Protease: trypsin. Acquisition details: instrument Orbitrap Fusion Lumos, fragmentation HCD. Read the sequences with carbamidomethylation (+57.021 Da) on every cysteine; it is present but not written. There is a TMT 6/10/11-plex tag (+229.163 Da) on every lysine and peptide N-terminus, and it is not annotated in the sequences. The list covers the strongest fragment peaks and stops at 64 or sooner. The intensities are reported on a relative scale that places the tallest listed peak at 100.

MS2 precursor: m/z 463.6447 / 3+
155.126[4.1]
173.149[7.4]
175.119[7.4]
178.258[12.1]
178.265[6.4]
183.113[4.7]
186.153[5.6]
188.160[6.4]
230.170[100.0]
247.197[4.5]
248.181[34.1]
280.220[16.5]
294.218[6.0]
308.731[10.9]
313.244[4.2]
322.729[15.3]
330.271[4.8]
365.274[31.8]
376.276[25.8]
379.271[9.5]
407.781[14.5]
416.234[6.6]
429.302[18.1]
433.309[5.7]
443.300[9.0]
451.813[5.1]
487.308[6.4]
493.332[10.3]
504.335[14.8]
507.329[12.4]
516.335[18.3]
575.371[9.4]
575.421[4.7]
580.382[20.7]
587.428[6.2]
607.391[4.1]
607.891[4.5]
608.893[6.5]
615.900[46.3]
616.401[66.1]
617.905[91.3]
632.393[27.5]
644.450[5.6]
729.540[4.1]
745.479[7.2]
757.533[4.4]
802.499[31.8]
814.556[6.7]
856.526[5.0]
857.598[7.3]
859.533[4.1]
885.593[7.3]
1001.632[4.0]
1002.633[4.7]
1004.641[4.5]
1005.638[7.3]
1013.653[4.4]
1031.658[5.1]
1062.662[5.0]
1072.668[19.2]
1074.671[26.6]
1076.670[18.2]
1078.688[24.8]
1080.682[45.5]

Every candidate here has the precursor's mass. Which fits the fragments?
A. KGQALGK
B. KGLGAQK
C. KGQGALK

Option B.

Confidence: 99%
Ions assigned: 230.17: tag ion; 294.22: b1++; 322.73: b2++; 376.28: y1+; 379.27: b3++; 407.78: b4++; 443.30: b5++; 487.31: y2-NH3+; 504.34: y2+; 507.33: b6++; 575.37: y3+; 587.43: b1+; 632.39: y4+; 644.45: b2+; 729.54: a3+; 745.48: y5+; 757.53: b3+; 802.50: y6+; 814.56: b4+; 857.60: a5+; 885.59: b5+; 1013.65: b6+